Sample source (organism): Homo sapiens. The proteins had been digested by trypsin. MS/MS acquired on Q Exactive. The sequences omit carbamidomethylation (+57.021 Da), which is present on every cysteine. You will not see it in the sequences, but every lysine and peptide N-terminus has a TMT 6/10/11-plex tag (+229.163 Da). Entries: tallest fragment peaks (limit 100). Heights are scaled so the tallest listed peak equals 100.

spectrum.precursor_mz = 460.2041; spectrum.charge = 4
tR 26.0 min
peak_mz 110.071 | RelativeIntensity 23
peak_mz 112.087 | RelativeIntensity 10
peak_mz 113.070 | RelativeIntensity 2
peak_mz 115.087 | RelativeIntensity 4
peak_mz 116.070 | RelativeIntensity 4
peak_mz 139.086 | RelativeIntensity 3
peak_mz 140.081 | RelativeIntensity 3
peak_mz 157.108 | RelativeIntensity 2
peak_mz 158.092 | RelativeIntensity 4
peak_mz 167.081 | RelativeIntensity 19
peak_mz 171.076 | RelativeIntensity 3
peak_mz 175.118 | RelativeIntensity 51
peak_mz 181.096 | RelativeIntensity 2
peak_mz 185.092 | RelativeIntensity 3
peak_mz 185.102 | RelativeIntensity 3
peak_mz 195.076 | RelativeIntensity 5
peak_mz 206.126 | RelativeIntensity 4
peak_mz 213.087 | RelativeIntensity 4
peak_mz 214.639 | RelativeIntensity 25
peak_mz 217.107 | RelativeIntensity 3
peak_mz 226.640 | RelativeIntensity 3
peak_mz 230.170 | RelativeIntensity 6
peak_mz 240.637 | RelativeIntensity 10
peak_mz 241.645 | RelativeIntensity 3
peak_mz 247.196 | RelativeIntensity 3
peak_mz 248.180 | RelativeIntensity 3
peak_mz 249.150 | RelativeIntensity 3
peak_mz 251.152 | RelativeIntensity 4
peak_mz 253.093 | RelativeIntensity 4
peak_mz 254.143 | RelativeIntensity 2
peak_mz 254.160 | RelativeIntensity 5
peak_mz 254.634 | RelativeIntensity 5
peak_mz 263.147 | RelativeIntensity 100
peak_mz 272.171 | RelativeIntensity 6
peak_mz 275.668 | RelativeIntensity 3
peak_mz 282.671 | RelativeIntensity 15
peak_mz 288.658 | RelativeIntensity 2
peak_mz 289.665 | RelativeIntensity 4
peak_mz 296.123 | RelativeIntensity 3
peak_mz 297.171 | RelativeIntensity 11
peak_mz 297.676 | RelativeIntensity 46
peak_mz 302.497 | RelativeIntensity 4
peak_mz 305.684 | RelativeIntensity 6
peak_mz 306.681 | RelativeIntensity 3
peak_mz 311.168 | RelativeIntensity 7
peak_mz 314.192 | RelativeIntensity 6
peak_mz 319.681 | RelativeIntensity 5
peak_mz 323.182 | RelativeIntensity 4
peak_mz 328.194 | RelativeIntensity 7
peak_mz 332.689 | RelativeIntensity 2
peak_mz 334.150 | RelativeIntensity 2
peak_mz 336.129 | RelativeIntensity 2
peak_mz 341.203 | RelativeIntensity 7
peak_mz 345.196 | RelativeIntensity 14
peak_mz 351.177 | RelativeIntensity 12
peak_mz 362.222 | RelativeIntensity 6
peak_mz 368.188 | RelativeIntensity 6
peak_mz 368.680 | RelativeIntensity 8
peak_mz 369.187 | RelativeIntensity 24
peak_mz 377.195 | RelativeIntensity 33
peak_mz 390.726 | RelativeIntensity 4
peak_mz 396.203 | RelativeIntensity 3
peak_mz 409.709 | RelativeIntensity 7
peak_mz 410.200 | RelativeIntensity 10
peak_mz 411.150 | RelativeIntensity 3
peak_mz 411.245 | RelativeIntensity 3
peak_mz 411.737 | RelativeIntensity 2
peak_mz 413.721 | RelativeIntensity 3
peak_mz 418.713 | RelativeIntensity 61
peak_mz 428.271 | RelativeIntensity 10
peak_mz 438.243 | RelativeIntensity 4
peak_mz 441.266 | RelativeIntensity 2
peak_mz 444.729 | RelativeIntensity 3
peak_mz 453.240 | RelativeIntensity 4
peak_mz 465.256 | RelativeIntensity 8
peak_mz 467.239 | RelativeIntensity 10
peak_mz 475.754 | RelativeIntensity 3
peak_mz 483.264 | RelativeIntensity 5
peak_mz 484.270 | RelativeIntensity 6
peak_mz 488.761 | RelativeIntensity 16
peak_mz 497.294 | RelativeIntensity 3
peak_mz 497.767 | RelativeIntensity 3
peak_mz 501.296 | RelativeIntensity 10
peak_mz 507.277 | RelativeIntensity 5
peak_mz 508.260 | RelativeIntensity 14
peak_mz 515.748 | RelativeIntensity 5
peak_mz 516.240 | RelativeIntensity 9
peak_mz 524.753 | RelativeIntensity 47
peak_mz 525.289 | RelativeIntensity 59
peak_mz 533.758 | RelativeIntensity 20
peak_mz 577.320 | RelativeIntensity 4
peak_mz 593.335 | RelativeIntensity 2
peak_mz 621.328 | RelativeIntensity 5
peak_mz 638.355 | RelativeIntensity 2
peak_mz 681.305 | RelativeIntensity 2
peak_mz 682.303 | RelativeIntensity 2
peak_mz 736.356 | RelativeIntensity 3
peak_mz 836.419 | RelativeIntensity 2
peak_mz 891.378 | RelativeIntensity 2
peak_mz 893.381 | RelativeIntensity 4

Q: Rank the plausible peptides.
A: DRHDT(ph)PDPS(ph)PRR, probability 99%

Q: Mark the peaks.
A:
110.071 → H immonium
112.087 → R-NH3 immonium
157.108 → y1-H2O
158.092 → y1-NH3
175.118 → y1
185.092 → int PD-CO
206.126 → y3-NH3++
213.087 → int PD
214.639 → y3++
230.170 → intact tag
249.150 → y4-H3PO4++
251.152 → b2++
253.093 → int HD
254.160 → int PR
297.676 → y5-H3PO4++
311.168 → b3-NH3++
314.192 → y2-NH3
319.681 → b3++
345.196 → b1
368.188 → b4-H2O++
368.680 → b4-NH3++
377.195 → b4++
411.245 → y3-NH3
418.713 → b5-H3PO4++
428.271 → y3
467.239 → b6-H3PO4++
484.270 → b2-NH3
497.294 → y4-H3PO4
501.296 → b2
524.753 → b7-H3PO4++
621.328 → b3-NH3
638.355 → b3
736.356 → b4-NH3
836.419 → b5-H3PO4